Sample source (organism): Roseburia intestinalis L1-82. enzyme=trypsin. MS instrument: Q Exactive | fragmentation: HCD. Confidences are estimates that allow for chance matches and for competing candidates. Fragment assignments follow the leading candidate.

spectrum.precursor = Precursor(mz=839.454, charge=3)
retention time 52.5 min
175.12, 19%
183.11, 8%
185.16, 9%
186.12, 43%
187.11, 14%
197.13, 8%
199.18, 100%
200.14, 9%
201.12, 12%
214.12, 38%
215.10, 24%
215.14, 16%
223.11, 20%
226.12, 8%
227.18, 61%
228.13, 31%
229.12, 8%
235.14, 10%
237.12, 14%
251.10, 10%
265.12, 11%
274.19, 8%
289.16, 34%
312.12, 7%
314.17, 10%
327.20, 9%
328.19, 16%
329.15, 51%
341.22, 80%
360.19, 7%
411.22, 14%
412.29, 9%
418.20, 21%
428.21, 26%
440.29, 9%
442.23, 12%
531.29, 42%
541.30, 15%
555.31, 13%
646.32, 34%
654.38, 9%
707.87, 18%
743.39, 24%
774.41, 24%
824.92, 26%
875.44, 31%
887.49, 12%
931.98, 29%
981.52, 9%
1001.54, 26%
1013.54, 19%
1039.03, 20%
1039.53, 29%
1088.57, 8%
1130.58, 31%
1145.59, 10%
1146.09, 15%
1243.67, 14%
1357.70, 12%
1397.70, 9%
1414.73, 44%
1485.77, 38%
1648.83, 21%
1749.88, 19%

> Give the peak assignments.
175.12 → y1
186.12 → int(NV-CO)
187.11 → int(VD-CO)
197.13 → int(LT-H2O)
199.18 → a2
200.14 → int(IN-CO)
201.12 → int(DI-CO)
214.12 → int(NV)
215.10 → int(VD)
215.14 → int(LT)
227.18 → b2
228.13 → int(IN)
229.12 → int(DI)
237.12 → int(TY-CO)
265.12 → int(TY)
289.16 → y2
314.17 → int(VDV)
327.20 → int(INV)
328.19 → int(DVL)
329.15 → int(NVD)
341.22 → b3
412.29 → a4
418.20 → y3
428.21 → int(NVDV)
440.29 → b4
442.23 → int(INVD)
531.29 → y4
555.31 → b5
646.32 → y5
654.38 → b6
707.87 → y12²⁺
743.39 → y13²⁺
774.41 → y6
824.92 → y14²⁺
875.44 → y15²⁺
887.49 → y7
931.98 → y16²⁺
981.52 → y17²⁺
1001.54 → y8
1039.03 → y18²⁺
1039.53 → y18²⁺+i
1088.57 → y19²⁺
1130.58 → y9
1145.59 → y20²⁺
1146.09 → y20²⁺+i
1243.67 → y10
1357.70 → y11
1397.70 → y12-NH3
1414.73 → y12
1485.77 → y13
1648.83 → y14
1749.88 → y15

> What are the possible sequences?
IINVDVLTYAGNLENLKDIENR - confident, 99%

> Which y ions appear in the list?
y1, y2, y3, y4, y5, y6, y7, y8, y9, y10, y11, y12, y13, y14, y15, y16, y17, y18, y19 and y20.

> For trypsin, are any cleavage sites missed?
1 left uncut: after K17.